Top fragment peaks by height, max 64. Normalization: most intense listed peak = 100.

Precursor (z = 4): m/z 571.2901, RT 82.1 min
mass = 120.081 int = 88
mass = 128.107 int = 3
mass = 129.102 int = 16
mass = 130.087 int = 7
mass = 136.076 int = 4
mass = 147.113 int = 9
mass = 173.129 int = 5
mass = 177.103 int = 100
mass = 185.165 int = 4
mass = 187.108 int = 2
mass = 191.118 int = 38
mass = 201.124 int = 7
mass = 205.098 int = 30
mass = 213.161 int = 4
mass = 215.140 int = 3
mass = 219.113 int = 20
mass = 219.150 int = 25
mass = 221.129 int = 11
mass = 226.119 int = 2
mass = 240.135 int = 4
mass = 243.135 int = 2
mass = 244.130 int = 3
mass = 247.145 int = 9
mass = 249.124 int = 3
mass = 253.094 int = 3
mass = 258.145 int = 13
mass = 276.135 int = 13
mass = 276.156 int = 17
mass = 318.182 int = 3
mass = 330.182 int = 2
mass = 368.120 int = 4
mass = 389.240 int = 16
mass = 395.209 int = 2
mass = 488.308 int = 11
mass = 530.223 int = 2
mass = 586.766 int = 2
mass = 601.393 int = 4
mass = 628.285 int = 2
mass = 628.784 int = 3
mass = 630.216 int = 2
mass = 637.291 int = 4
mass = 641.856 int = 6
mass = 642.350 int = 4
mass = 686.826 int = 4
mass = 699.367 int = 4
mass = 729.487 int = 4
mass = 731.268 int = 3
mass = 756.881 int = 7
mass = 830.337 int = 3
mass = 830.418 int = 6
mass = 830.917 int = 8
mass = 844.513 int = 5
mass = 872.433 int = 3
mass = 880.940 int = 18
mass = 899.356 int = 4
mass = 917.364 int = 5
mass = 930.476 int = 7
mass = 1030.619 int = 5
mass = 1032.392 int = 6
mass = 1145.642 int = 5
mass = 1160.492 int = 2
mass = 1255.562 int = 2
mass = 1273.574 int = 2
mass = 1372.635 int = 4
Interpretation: GFAFVTFDDHDSVDKIVIQ(deam)K
Certainty: 0.99
Could also be: nothing close
Formula: C105H156N24O33
Mass error: +2.0 ppm
Bond coverage: 17 of 19
Precursor neutral mass: 2281.131 Da
Order taken from the database: G1-F2, S12-V13
Matched peaks: 147.113 -> y1, 276.156 -> y2, 389.240 -> y3, 488.308 -> y4, 601.393 -> y5, 729.487 -> y6, 844.513 -> y7, 1030.619 -> y9, 1145.642 -> y10, 641.856 -> y11++, 699.367 -> y12++, 756.881 -> y13++, 830.418 -> y14++, 880.940 -> y15++, 930.476 -> y16++, 205.098 -> b2, 276.135 -> b3, 129.102 -> y1-H2O, 130.087 -> y1-NH3, 258.145 -> y2-H2O, 872.433 -> y15-NH3++, 177.103 -> a2, 173.129 -> int(VT-CO), 185.165 -> int(IV-CO), 187.108 -> int(SV), 191.118 -> int(FA-CO), 201.124 -> int(VT), 213.161 -> int(IV), 215.140 -> int(IQ(deam)-CO), 219.113 -> int(FA), 219.150 -> int(FV-CO), 221.129 -> int(TF-CO), 243.135 -> int(IQ(deam)), 244.130 -> int(DK), 247.145 -> int(FV), 249.124 -> int(TF), 253.094 -> int(DH), 318.182 -> int(AFV), 368.120 -> int(DDH), 120.081 -> imm. F, 830.917 -> y14++ M+1

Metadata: The sample is from Homo sapiens. Sample conditions: clinical group: histologically normal; time: fetal; material: heart; extract: basic reversed-phase peptide fractionation; method: basic reversed-phase fractionation, LTQ Orbitrap Elite; fraction: 09. The proteins underwent trypsin digestion. Fragment ions were generated by HCD.